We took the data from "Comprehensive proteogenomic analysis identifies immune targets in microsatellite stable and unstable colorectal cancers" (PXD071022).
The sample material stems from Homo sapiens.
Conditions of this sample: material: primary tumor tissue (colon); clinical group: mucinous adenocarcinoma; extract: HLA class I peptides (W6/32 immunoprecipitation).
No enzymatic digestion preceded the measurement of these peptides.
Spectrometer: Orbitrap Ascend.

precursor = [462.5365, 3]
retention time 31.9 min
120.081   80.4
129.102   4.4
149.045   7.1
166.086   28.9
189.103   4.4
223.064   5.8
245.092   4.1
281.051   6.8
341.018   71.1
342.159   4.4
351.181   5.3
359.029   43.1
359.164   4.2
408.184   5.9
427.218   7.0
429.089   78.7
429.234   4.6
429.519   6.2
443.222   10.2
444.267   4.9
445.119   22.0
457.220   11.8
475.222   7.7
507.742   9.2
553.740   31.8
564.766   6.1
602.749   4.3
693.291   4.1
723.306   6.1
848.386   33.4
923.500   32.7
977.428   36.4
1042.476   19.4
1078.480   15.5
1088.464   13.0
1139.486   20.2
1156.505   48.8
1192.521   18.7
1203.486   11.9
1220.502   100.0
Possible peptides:
1) RQMREM[+15.9949]EENF (55%)
2) RQM[+15.9949]REMEENF (45%)
Positional isomers that this scan does not fully resolve.
Source protein: Vimentin (VIM, P08670)
Position in protein: 342-351
Measured neutral mass: 1384.588 Da
Interpreted peaks under the best match:
- F immonium, 120.08
- y1, 166.09
- b5++, 351.18
- b8++, 553.74
- b6, 848.39
- b7, 977.43
- b8-CH4SO, 1042.48
- b8-H2O, 1088.46
- b9-NH3, 1203.49